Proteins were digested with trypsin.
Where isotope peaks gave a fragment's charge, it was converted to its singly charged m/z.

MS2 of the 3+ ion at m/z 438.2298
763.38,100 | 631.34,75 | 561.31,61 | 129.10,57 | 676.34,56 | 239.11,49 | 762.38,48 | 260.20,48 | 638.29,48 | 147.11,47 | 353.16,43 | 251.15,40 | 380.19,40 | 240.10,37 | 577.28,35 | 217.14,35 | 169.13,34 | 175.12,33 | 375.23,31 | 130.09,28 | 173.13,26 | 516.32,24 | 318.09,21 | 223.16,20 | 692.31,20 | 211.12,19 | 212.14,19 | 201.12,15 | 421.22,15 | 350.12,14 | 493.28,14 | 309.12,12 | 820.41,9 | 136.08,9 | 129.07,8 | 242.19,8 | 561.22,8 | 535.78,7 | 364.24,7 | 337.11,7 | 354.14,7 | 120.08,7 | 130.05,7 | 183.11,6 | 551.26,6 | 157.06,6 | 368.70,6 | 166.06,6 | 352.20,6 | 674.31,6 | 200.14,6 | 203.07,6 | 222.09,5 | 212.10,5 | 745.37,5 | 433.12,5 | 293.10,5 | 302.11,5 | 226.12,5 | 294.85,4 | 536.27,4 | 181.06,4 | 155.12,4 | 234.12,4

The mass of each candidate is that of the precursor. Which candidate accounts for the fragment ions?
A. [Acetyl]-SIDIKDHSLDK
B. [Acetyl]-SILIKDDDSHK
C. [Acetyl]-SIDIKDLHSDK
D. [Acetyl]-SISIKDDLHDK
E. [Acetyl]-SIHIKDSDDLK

E. In terms of matched b and y ions, the counts are 3 for A, 3 for B, 3 for C, 3 for D and 10 for E.

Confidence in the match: 0.99
Fragment ions: y_1 at 147.11, y_2 at 260.20, y_5 at 577.28, y_6 at 692.31, y_7 at 820.41, y_9^2 at 535.78, b_1 at 130.05, b_3 at 380.19, b_4 at 493.28, b_6^2 at 368.70, y_1-H2O at 129.10, y_1-NH3 at 130.09, y_2-H2O at 242.19, y_6-H2O at 674.31, a_3 at 352.20, int. DSD at 318.09, int. IHI at 364.24, int. DSDD at 433.12